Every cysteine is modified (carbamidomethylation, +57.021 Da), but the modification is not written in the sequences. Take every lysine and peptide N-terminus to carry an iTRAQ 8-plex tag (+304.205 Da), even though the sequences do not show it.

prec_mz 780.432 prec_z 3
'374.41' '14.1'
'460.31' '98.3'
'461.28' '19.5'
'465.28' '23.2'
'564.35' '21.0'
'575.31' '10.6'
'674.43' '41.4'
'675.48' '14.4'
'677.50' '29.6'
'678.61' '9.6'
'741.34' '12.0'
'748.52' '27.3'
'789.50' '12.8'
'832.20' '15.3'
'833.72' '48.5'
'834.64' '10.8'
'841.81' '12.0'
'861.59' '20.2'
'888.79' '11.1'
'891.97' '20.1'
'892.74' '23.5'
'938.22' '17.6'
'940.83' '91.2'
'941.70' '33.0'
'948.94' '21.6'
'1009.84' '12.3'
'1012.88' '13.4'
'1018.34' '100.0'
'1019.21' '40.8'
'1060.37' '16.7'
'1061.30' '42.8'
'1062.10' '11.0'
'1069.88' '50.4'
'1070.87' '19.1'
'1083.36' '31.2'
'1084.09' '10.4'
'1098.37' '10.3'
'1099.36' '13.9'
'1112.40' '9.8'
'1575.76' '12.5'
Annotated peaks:
- y4, 460.31
- y5 +D, 575.31
- y6 +V, 674.43
- y7 +D, 789.50
- y12++, 832.20
- y13++ +I, 888.79
- y14++ +V, 938.22
- b1 +C, 465.28
- b2 +V, 564.35
- b3 +I, 677.50
- b4 +A, 748.52
- b5 +L, 861.59
- b9++, 833.72
- b11++ +VD, 940.83
- b14++ +GLD, 1083.36
- y4 isotope, 461.28
- y6 isotope, 675.48
- b3 isotope, 678.61
Peptide call: CVIALQEKDVDGLDR, 99%
Mods: only the fixed ones
Chemical formula: C86[13C]14H171N27[15N]2O32S
Monoisotopic mass: 2338.2776 Da
Cleavages seen: 10 of 14
Source protein: Catenin alpha-1 (Ctnna1, Q5U302)
Stretches of unproven order: Q6-K8, G12-D14

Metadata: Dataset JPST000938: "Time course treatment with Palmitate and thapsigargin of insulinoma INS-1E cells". The biological material was derived from Rattus rattus. Conditions of this sample: material: INS-1E insulinoma cells; strain: INS-1E. The digesting enzyme was trypsin. Mass spectrometer LTQ Orbitrap Velos, fragmentation CID. Fragment masses are of low resolution, good to about 0.5 m/z.